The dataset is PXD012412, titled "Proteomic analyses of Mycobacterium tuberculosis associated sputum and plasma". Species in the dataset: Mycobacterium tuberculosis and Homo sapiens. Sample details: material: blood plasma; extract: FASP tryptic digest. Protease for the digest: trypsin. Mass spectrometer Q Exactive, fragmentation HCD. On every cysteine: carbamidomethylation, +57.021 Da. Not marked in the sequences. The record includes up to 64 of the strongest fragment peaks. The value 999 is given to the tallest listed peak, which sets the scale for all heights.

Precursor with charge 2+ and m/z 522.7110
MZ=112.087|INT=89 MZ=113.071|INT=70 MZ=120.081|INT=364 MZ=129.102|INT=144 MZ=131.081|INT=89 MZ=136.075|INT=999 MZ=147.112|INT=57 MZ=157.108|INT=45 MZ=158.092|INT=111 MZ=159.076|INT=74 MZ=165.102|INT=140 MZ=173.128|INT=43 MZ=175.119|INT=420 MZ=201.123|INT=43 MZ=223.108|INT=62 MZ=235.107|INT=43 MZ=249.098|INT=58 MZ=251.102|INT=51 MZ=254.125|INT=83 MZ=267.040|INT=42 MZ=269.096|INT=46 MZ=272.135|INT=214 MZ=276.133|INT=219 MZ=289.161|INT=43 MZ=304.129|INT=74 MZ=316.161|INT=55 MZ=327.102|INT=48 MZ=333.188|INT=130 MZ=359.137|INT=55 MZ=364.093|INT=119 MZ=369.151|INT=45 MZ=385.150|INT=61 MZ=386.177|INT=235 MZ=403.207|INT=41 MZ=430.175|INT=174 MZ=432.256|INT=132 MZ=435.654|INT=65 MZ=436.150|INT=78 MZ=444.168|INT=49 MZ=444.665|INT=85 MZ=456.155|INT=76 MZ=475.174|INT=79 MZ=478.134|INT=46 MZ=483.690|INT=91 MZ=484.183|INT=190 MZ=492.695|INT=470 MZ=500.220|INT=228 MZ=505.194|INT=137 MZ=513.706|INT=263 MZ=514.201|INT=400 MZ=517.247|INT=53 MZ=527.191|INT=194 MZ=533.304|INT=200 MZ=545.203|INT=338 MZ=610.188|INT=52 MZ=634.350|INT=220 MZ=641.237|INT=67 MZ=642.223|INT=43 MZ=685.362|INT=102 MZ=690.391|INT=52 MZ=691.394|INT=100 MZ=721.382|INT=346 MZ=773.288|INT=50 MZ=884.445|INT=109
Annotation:
175.12  y1
289.16  y2
403.21  y3
517.25  y4
385.15  y6++
276.13  b2
642.22  b5
157.11  y1-H2O
158.09  y1-NH3
272.14  y2-NH3
386.18  y3-NH3
500.22  y4-NH3
327.10  y5-NH3++
513.71  prec-H2O++
514.20  prec-NH3++
112.09  imm R-NH3
120.08  imm F
Hits:
  FQVDNNNR with a calcium ion in place of two protons (+37.947 Da); the site is not settled, probability 0.90
Source protein: Alpha-2-macroglobulin (A2M, P01023); Location: 1290-1297; Organism: Homo sapiens; Measured neutral mass: 1043.407 Da